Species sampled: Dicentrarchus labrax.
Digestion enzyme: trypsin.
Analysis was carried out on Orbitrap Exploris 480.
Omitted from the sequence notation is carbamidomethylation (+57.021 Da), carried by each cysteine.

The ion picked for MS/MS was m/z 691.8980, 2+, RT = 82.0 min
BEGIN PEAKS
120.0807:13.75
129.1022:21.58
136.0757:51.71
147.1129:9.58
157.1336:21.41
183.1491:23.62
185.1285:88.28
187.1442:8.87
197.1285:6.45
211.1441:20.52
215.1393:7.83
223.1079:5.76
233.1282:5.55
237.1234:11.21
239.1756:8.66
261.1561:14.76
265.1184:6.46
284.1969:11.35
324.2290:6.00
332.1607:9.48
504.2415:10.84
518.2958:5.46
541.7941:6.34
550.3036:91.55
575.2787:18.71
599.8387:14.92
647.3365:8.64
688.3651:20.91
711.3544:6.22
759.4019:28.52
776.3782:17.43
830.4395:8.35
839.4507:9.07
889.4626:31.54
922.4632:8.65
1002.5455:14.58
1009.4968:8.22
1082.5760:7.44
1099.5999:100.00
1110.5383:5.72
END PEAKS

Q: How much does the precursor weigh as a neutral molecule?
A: 1381.781 Da, from (m/z − 1.00728) × 2.

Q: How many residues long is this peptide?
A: The peptide has 12 residues.

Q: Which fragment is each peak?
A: y1-H2O (129.1022); y1 (147.1129); a2 (157.1336); int. PL-CO (183.1491); b2 (185.1285); int. VP (197.1285); int. PL (211.1441); y2 (261.1561); b3 (284.1969); int. PLL (324.2290); y4 (518.2958); y9-NH3^2+ (541.7941); y9^2+ (550.3036); y10^2+ (599.8387); y5 (647.3365); int. PLLEEE (711.3544); y6 (776.3782); y7 (889.4626); y8 (1002.5455); y9-NH3 (1082.5760); y9 (1099.5999)

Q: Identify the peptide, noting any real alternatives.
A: LAVPLLEEEKNK
Posterior probability: 0.99
Next best: none

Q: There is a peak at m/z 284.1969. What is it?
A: The m/z 284.1969 peak is b3, meaning the first 3 residues (LAV), charge 1+.

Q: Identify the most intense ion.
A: The peak at m/z 1099.5999 comes from y9, that is, the last 9 residues (PLLEEEKNK), charge 1+.

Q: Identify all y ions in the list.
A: y1, y2, y4, y5, y6, y7, y8, y9 and y10.

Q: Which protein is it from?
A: Vitellogenin domain-containing protein (apobb.1, A0A8C4GX89), residues 152 to 163.